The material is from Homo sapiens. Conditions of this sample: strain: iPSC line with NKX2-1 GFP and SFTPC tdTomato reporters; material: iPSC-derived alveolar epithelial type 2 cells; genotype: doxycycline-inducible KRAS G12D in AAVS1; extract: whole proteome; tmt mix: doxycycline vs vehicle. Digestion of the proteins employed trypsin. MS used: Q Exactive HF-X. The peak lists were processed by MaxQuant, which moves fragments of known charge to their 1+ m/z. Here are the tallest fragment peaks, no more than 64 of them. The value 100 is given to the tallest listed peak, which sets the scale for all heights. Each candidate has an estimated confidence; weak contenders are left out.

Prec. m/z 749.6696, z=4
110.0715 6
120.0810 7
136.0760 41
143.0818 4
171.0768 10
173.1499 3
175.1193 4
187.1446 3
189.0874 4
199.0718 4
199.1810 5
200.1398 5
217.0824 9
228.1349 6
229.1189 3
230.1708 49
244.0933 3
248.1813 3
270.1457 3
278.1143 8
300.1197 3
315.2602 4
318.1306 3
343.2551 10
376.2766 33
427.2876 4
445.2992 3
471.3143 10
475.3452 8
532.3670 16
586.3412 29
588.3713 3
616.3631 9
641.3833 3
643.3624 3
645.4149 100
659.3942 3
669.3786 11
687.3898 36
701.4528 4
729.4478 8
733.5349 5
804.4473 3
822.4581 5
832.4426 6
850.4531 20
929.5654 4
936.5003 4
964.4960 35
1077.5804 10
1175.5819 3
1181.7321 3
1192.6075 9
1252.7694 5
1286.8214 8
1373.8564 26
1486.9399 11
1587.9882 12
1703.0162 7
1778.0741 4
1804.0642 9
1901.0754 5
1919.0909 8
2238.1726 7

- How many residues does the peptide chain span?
  Residues: 21.

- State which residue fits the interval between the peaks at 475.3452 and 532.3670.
  The separation is 57.0218, consistent with glycine (G) at residue mass 57.0215.

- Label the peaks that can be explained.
  376.2766 (y1), 475.3452 (y2), 532.3670 (y3), 645.4149 (y4), 929.5654 (y7), 1286.8214 (y8), 1373.8564 (y9), 1486.9399 (y10), 1587.9882 (y11), 1703.0162 (y12), 1804.0642 (y13), 1919.0909 (y14), 343.2551 (b1), 471.3143 (b2), 586.3412 (b3), 687.3898 (b4), 850.4531 (b5), 964.4960 (b6), 1077.5804 (b7), 1192.6075 (b8), 2238.1726 (b16), 1901.0754 (y14-H2O), 669.3786 (b4-H2O), 832.4426 (b5-H2O), 1175.5819 (b8-NH3), 315.2602 (a1), 659.3942 (a4), 822.4581 (a5), 936.5003 (a6), 143.0818 (int. P(ox)G-CO), 171.0768 (int. P(ox)G), 189.0874 (int. DT-CO), 199.0718 (int. DT-H2O), 200.1398 (int. NL-CO), 217.0824 (int. DT), 228.1349 (int. NL), 229.1189 (int. LD), 244.0933 (int. QD), 270.1457 (int. P(ox)GV), 278.1143 (int. YN), 300.1197 (int. TDT-H2O), 318.1306 (int. TDT), 427.2876 (int. SK(tmt)-H2O), 445.2992 (int. SK(tmt)), 616.3631 (int. SK(tmt)GN), 136.0760 (imm Y), 230.1708 (whole tag)

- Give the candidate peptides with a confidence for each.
  (tmt)-LQDTYNLDTDTISK(tmt)GNLP(ox)GVK(tmt)
Probability: 0.90
Other candidates: none